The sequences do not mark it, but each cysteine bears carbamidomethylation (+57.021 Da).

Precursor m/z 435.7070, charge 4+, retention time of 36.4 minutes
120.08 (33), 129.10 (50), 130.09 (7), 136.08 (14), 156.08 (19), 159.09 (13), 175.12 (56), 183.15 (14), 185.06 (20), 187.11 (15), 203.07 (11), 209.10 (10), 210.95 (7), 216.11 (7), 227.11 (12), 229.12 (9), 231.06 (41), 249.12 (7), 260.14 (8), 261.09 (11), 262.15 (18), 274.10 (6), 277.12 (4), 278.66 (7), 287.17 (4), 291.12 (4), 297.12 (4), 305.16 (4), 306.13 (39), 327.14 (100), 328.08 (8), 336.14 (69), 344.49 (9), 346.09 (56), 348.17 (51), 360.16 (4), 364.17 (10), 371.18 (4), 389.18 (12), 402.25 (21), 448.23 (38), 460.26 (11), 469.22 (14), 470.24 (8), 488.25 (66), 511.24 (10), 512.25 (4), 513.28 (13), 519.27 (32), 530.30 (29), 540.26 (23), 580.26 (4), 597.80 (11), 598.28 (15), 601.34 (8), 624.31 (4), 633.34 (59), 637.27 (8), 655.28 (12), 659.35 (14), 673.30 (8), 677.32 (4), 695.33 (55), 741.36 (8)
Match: KMEVIDDDVPSFHAH [0.99]
Elemental formula: C76H114N20O25S; Theoretical neutral mass: 1738.7985 Da; Mass error: +0.2 ppm; Bond coverage: 10 of 14; Source protein: Beta-crystallin B2 (CRYBB2, P02522); Residues: 121-135; Residues whose order the peaks leave open: K1-M2, D6-V9
What each peak is:
120.08 33 imm. F
129.10 50 ?
130.09 7 ?
136.08 14 ?
156.08 19 y(1)
159.09 13 ?
175.12 56 ?
183.15 14 ?
185.06 20 ?
187.11 15 ?
203.07 11 ?
209.10 10 y(2)-H2O
210.95 7 ?
216.11 7 ?
227.11 12 y(2)
229.12 9 ?
231.06 41 ?
249.12 7 ?
260.14 8 b(2)
261.09 11 ?
262.15 18 ?
274.10 6 ?
277.12 4 ?
278.66 7 ?
287.17 4 ?
291.12 4 ?
297.12 4 ?
305.16 4 ?
306.13 39 ?
327.14 100 ?
328.08 8 ?
336.14 69 ?
344.49 9 ?
346.09 56 internal DDD
348.17 51 y(6)²⁺
360.16 4 internal MEV
364.17 10 y(3)
371.18 4 b(3)-H2O
389.18 12 b(3)
402.25 21 ?
448.23 38 ?
460.26 11 a(4)
469.22 14 internal PSFH
470.24 8 ?
488.25 66 b(4)
511.24 10 y(4)
512.25 4 ?
513.28 13 ?
519.27 32 ?
530.30 29 ?
540.26 23 internal PSFHA
580.26 4 y(5)-H2O
597.80 11 ?
598.28 15 y(5)
601.34 8 b(5)
624.31 4 ?
633.34 59 ?
637.27 8 ?
655.28 12 ?
659.35 14 ?
673.30 8 ?
677.32 4 y(6)-H2O
695.33 55 y(6)
741.36 8 ?

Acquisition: Source organism: Bos taurus. Conditions of this sample: material: lens cortex (laser capture microdissected). Proteins were proteolysed with trypsin. Instrument and fragmentation method: Q Exactive Plus, HCD.